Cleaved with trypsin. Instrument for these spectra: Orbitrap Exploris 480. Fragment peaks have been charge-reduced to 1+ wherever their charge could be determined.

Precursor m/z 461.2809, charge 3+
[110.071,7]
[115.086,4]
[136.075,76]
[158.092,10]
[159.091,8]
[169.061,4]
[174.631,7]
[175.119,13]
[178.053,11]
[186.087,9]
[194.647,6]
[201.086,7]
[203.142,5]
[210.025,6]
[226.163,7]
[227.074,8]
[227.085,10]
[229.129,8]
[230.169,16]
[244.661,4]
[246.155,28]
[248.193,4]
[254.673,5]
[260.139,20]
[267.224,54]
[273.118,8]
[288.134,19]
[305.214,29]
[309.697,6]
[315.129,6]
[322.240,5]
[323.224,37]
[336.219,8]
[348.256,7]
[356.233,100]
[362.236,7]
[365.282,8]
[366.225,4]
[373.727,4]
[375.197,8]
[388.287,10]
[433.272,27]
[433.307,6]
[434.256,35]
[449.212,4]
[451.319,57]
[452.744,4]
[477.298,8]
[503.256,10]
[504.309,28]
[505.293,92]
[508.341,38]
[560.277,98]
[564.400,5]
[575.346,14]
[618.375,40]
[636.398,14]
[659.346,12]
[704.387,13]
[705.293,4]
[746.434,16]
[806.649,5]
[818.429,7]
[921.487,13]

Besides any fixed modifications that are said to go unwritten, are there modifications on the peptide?
Yes - a TMTpro tag on the N-terminus and a TMTpro tag on K7.

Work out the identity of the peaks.
451.32 = y1 +K(tmtpro) | 226.16 = y1++ | 508.34 = y2 +G | 254.67 = y2++ | 636.40 = y3 +Q | 434.26 = b1 +(tmtpro)-E | 505.29 = b2 +A | 618.38 = b3 +L | 746.43 = b4 +Q | 433.31 = y1-H2O | 477.30 = a2 | 305.21 = cleaved tag

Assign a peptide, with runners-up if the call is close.
(tmtpro)-EALQQGK(tmtpro)
Reliability: confident, 98%

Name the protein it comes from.
Pre-B-cell leukemia transcription factor-interacting protein 1 (Pbxip1, A2VD12), residues 311 to 317.

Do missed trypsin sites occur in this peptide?
No, none.